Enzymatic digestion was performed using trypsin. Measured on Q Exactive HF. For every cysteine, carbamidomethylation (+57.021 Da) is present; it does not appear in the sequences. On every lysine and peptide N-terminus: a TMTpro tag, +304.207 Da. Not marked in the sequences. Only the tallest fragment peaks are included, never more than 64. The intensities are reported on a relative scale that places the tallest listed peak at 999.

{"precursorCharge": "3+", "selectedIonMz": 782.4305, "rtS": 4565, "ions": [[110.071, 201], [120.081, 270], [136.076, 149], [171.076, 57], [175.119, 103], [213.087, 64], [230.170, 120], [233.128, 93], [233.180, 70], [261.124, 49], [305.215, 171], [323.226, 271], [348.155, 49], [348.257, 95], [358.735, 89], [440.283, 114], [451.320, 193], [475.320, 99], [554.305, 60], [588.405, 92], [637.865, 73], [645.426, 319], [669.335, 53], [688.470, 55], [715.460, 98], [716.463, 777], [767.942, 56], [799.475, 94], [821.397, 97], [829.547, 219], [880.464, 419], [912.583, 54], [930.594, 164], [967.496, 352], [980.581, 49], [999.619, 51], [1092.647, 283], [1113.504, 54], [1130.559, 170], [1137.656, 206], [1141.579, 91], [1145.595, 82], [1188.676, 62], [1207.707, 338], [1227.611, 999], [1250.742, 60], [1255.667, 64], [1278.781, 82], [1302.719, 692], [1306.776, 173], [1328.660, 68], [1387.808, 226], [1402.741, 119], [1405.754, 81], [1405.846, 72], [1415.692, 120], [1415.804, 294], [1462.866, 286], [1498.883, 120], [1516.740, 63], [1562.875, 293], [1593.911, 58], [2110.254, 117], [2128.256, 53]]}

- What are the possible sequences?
  GLLGALTSTPYSPTQHLER 99%

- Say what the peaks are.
  y(10) = 1227.61 | b(5) = 716.46 | y(7) = 880.46 | y(8) = 967.50 | b(4) = 645.43 | b(13) = 1562.88 | b(6) = 829.55 | imm H = 110.07 | intact tag = 305.22 | y(9) = 1130.56 | b(7) = 930.59 | imm Y = 136.08 | y(12) = 1415.69 | y(1) = 175.12 | b(2) = 475.32 | internal-PY-28 = 233.13 | b(3) = 588.41 | y(11) = 1328.66 | y(13) = 1516.74 | y(4) = 554.31 | a(5) = 688.47 | b(7)-18 = 912.58 | b(8)-18 = 999.62 | internal-PYS = 348.16 | internal-PY = 261.12

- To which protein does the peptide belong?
  Fam49b protein (Cyrib, B2GUZ9), residues 106 to 124.

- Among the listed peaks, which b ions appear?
  b2, b3, b4, b5, b6, b7 and b13.

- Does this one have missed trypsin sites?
  Missed sites: 0.